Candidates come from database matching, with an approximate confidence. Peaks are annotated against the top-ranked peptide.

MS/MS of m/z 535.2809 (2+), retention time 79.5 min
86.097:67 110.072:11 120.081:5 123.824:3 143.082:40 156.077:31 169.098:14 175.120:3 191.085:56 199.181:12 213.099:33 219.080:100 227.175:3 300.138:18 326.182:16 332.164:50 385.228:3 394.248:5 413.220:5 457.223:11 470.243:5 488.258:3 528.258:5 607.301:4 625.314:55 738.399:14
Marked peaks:
y1 +H 156.08
y2 +G 213.10
y3 +L 326.18
y4 +M 457.22
y5 +A 528.26
y6 +P 625.31
y7 +I 738.40
b2 +SM 219.08
b3 +I 332.16
a2 191.09
PA internal 169.10
II-28 internal 199.18
II internal 227.18
PAM internal 300.14
IPAM internal 413.22
PAMLG internal 470.24
imm(L/I) 86.10
imm(H) 110.07
First choice: SMIIPAMLGH
P(correct): 0.99
PTMs: none
Explained intensity: 88%
Backbone bonds with an ion: 8 of 9
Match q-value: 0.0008
Neutral mass: 1068.547 Da
Residues the ladder does not order: S1-M2

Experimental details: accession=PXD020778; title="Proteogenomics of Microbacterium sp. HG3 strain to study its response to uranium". The sample analysed here came from Microbacterium sp. Experimental condition: strain: HG3. The proteins were cleaved with trypsin. For these measurements the instrument was Q Exactive HF.